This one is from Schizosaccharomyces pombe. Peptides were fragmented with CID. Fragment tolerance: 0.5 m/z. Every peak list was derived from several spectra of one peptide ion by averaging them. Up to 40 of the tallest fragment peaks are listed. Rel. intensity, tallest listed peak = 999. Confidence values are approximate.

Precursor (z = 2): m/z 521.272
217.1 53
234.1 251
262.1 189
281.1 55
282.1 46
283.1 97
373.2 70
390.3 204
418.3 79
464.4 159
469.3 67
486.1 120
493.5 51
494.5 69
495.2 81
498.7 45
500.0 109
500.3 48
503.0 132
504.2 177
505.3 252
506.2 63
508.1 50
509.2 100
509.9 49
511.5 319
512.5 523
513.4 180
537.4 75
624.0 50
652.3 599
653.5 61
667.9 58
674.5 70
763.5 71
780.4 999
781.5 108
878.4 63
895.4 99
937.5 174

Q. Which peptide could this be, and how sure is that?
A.
- NFQFSSALK [99%]

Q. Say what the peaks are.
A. {"y7": 780.4, "y6": 652.3, "prec-H2O^2": 512.5, "y5": 505.3, "a2": 234.1, "b3": 390.3, "b2": 262.1, "y8^2": 464.4, "y7 isotope": 781.5, "a4": 509.2, "b8": 895.4, "y4": 418.3, "y7-NH3": 763.5, "b3-NH3": 373.2, "y5 isotope": 506.2, "b8-NH3": 878.4}